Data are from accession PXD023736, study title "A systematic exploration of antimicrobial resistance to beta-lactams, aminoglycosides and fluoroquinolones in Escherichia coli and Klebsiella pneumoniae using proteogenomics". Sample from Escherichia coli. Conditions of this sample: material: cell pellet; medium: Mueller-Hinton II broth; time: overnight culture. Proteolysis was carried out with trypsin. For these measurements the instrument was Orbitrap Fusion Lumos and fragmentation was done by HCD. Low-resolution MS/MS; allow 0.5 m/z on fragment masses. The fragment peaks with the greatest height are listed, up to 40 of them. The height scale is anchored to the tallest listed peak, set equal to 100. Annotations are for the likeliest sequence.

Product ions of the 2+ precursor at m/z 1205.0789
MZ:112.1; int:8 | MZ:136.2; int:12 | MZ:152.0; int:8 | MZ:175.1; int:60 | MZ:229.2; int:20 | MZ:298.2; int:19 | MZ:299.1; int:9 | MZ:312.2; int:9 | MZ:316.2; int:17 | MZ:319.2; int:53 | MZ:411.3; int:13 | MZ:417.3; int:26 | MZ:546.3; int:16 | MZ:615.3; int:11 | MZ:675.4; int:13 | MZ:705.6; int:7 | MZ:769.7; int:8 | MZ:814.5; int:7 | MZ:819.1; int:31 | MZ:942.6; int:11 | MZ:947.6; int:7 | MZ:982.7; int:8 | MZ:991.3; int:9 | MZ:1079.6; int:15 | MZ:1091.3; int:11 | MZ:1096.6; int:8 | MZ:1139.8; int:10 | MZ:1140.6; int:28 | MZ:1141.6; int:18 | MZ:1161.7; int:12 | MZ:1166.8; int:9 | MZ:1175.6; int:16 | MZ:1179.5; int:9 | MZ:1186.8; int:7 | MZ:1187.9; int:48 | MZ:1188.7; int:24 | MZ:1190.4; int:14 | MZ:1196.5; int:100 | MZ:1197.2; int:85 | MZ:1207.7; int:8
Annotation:
* 175.1 = y1
* 229.2 = b2
* 298.2 = b3-18
* 316.2 = b3
* 411.3 = b4-18
* 417.3 = y3
* 546.3 = y4
* 675.4 = y5
* 705.6 = y11^2
* 769.7 = y12^2
* 814.5 = y6-17
* 819.1 = y13^2
* 942.6 = y7-17
* 947.6 = y15^2
* 991.3 = y16^2
* 1079.6 = y8-17
* 1091.3 = y18^2
* 1196.5 = p-18^2
* 1207.7 = y9-17
Call: NNSLSQEVQNAQHQREELER
Posterior probability: 0.99
Not ruled out: none close
Molecular formula: C96H157N35O38
Monoisotopic mass: 2408.1429 Da
Error: +0.2 ppm
Protein match: Cell division protein ZapB (zapB, P0AF38)
Measured neutral mass: 2408.143 Da